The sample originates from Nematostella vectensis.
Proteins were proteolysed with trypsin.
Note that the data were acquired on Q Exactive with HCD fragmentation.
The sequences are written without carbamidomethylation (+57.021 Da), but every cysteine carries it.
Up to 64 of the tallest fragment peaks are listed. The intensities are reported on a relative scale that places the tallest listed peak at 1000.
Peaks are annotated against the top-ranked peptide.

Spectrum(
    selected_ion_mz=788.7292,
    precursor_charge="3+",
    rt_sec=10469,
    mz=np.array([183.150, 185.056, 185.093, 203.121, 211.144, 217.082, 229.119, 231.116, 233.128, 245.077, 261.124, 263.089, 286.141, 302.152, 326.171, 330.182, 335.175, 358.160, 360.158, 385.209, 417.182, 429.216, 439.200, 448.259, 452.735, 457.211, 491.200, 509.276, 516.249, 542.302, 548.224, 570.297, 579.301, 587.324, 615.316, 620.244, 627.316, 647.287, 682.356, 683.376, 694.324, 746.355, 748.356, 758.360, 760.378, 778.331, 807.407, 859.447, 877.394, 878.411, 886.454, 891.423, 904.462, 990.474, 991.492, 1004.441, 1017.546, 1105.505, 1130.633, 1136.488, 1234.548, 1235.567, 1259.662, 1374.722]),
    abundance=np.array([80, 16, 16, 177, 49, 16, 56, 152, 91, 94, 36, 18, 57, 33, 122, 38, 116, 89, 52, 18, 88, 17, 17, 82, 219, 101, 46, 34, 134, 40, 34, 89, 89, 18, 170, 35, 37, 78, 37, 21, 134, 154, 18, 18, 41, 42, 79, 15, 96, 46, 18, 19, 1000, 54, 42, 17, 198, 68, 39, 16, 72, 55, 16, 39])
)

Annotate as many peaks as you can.
  335.175 y3 +GMK
  448.259 y4 +I
  579.301 y5 +M
  694.324 y6 +D
  807.407 y7 +L
  904.462 y8 +P
  452.735 y8^2
  1017.546 y9 +L
  509.276 y9^2
  1130.633 y10 +L
  1259.662 y11 +E
  231.116 b2 +MV
  330.182 b3 +V
  516.249 b5 +DA
  615.316 b6 +V
  746.355 b7 +M
  877.394 b8 +M
  990.474 b9 +L
  1105.505 b10 +D
  1234.548 b11 +E
  261.124 y2-NH3
  886.454 y8-H2O
  203.121 a2
  587.324 a6
  183.150 internal LP-CO
  211.144 internal LP
  217.082 internal DE-CO
  229.119 internal LD
  245.077 internal DE
  263.089 internal MM
  286.141 internal VDA
  302.152 internal AVM
  326.171 internal PLD
  358.160 internal LDE
  360.158 internal MLD
  385.209 internal VVDA
  417.182 internal DAVM
  457.211 internal PLDM
  491.200 internal MMLD
  570.297 internal PLDMI
  627.316 internal PLDMIG

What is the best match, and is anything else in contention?
MVVDAVMMLDELLPLDMIGMK
Confidence: 0.99
Other contenders: -

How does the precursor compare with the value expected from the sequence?
The calculated m/z comes out at 788.7300, for an error of -1.1 ppm.

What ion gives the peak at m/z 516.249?
The identity of the m/z 516.249 peak is b5: the first 5 residues (MVVDA), charge 1+.